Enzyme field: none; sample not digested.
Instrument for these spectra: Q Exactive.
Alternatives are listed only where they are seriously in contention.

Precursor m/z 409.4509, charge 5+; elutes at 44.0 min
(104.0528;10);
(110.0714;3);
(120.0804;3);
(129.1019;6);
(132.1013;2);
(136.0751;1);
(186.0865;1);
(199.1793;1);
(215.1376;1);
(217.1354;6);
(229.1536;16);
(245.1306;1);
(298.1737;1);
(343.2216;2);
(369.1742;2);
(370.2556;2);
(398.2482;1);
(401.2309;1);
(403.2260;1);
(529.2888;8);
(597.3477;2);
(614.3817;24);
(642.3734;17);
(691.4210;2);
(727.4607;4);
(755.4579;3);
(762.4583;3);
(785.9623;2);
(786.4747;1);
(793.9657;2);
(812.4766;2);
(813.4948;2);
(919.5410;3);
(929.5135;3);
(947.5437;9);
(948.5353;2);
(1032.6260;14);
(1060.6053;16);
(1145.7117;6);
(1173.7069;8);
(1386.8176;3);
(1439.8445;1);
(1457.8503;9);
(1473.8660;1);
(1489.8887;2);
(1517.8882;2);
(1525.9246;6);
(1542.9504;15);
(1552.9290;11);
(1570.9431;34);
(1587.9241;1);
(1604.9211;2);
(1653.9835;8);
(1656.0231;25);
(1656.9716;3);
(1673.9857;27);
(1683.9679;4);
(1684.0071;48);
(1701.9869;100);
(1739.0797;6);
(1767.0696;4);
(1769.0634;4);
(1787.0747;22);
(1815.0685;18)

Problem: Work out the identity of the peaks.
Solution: y1 = 132.1013, y2 = 229.1536, b2 = 245.1306, b3 = 401.2309, b4 = 529.2888, b5 = 642.3734, b6 = 755.4579, b7 = 812.4766, b15 = 1701.9869, b16 = 1815.0685, b12-H2O = 1386.8176, b15-H2O = 1683.9679, a2 = 217.1354, a5 = 614.3817, a6 = 727.4607, a15 = 1673.9857, a16 = 1787.0747, int PSL = 298.1737, int LRQ = 398.2482, immonium M = 104.0528, immonium H = 110.0714

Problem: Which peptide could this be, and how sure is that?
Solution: MLRQIIGQAKKHPSLIPL, probability 0.99

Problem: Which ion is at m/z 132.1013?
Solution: The peak at m/z 132.1013 is y1: the last residue (L), charge 1+.

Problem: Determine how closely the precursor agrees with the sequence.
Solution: With a calculated m/z of 409.4510, the error comes to -0.3 ppm.